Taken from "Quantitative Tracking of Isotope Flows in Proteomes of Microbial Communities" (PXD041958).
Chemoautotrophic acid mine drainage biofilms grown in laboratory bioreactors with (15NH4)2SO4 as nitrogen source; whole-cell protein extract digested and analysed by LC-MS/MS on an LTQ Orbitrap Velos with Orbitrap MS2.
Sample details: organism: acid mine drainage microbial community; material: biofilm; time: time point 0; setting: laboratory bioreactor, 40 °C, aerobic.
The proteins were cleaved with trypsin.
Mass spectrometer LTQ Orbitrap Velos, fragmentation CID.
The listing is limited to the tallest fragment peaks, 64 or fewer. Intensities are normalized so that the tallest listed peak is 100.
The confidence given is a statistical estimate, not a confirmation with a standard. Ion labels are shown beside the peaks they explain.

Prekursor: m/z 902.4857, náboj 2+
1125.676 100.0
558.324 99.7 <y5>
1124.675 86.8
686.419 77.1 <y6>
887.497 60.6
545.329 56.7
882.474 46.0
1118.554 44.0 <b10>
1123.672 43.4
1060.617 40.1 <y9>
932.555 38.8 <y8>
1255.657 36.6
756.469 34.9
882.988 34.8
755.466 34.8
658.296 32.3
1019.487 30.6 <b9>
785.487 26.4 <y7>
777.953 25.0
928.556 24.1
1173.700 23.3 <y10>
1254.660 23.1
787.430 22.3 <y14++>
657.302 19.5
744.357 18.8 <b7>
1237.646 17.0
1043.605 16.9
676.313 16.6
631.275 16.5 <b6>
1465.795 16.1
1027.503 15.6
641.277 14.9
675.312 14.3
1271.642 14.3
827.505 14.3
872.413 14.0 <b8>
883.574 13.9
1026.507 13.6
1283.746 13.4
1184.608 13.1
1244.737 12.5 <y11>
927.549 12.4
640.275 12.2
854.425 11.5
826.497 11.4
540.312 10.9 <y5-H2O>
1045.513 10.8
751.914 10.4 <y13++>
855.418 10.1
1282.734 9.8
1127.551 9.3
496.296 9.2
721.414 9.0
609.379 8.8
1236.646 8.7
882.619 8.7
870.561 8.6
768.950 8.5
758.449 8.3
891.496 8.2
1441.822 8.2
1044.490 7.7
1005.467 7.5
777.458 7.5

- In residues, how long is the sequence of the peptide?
  Length: 16 residues.

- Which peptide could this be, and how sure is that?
  VMAQ[Deamidated]EAIQFVKPSNIK - 98%

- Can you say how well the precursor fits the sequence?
  Error in ppm: -1.8 (calculated m/z 902.4873).

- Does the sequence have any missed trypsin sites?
  None present.

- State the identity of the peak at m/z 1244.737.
  m/z 1244.737 is y11: the last 11 residues (AIQFVKPSNIK), charge 1+.

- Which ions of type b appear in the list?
  b6, b7, b8, b9 and b10.